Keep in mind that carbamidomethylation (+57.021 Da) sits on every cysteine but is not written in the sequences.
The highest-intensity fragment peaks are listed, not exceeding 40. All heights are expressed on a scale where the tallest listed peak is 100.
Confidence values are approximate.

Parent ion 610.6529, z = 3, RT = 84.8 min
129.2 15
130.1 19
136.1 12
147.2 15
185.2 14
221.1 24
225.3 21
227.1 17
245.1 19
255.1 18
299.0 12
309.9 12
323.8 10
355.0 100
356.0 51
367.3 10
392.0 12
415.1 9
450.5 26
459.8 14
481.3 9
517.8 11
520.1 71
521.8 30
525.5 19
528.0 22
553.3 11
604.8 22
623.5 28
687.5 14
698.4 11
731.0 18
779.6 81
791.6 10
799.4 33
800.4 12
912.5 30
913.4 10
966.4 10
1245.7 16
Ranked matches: no peptide assigned
Neutral mass: 1828.937 Da

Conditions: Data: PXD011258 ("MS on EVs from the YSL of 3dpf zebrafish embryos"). This one is from Danio rerio. Sample conditions: material: extracellular vesicles. Protein cleavage by trypsin. MS/MS on LTQ Orbitrap, fragmentation by HCD. Expect fragment mass errors of up to 0.5 m/z.